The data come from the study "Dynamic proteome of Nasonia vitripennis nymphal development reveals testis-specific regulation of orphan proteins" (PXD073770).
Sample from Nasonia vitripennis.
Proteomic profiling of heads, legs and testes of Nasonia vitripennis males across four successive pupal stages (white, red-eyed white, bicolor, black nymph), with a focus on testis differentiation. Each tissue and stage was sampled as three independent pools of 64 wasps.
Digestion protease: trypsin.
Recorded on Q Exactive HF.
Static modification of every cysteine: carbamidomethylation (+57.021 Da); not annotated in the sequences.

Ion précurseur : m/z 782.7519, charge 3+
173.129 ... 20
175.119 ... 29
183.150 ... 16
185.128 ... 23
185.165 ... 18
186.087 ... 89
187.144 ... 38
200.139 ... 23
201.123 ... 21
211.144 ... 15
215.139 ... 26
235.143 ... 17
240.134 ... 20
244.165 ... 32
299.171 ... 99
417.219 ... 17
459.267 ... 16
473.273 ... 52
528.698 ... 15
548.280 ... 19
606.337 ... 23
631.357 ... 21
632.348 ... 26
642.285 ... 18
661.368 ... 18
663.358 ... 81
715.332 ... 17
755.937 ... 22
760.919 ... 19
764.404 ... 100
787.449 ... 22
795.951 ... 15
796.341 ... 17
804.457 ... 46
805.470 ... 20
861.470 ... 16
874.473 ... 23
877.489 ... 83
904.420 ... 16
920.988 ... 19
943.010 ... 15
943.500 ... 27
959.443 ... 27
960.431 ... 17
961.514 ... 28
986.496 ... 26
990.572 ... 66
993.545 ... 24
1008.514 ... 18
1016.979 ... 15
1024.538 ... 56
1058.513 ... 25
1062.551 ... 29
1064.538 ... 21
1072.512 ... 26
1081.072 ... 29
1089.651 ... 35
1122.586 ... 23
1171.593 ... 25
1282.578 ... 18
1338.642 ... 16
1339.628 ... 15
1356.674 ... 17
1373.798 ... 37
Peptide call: NAIYYNPHGNIVILTGFGNLR
Confidence in the match: 99%
Modifications: none
Chemical formula: C108H164N30O29
Mass error: +2.5 ppm
Bond coverage: 15 of 20
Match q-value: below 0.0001
From protein: Eukaryotic translation initiation factor 2A (A0A7M6UUZ8)
Protein positions: 317-337
Observed mass: 2345.234 Da
Order not fixed by the main ion series: N1-A2, G9-I11, G18-L20
Fragment matches: y1 at 175.119, int(AI) at 185.128, b2 at 186.087, int(LT-CO) at 187.144, int(LT) at 215.139, b3 at 299.171, y4 at 459.267, y5 at 606.337, y6 at 663.358, y14²⁺ at 755.937, y7 at 764.404, y15-NH3²⁺ at 795.951, y15²⁺ at 804.457, y16²⁺ at 861.470, y8 at 877.489, y17²⁺ at 943.010, y9 at 990.572, y18²⁺ at 1024.538, y19²⁺ at 1081.072, y10 at 1089.651, b12-H2O at 1338.642, b12-NH3 at 1339.628, b12 at 1356.674, y13 at 1373.798